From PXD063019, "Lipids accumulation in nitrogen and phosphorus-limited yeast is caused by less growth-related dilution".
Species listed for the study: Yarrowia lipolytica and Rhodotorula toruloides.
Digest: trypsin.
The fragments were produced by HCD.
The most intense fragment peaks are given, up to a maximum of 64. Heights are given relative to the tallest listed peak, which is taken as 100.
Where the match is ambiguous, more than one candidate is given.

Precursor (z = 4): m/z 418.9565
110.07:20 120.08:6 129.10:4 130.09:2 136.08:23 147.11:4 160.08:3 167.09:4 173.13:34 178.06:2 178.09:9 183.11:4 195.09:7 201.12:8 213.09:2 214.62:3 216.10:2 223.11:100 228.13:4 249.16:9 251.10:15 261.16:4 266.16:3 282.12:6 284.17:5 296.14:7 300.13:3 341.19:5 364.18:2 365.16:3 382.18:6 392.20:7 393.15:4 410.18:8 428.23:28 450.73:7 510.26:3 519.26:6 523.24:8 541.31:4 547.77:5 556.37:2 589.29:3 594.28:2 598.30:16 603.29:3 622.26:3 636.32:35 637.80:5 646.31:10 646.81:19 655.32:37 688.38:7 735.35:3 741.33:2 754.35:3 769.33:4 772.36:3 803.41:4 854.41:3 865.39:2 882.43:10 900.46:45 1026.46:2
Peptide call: SYINTGHPDFISGHK
Estimated probability: 99%
Mods: none | Mass error: -2.2 ppm | Bonds covered: 13 of 14 | Residues the ladder does not order: S1-Y2
Marked peaks: {"147.11": "y1+", "284.17": "y2+", "341.19": "y3+", "428.23": "y4+", "214.62": "y4++", "541.31": "y5+", "688.38": "y6+", "803.41": "y7+", "900.46": "y8+", "450.73": "y8++", "519.26": "y9++", "547.77": "y10++", "598.30": "y11++", "655.32": "y12++", "251.10": "b2+", "129.10": "y1-H2O+", "130.09": "y1-NH3+", "266.16": "y2-H2O+", "510.26": "y9-H2O++", "589.29": "y11-H2O++", "646.31": "y12-H2O++", "646.81": "y12-NH3++", "223.11": "a2+", "167.09": "internal GH-CO", "173.13": "internal IS-CO", "183.11": "internal IS-H2O", "195.09": "internal GH", "201.12": "internal IS", "213.09": "internal PD", "216.10": "internal NT", "228.13": "internal IN", "282.12": "internal SGH", "296.14": "internal TGH", "410.18": "internal NTGH", "110.07": "immonium H", "120.08": "immonium F", "136.08": "immonium Y"}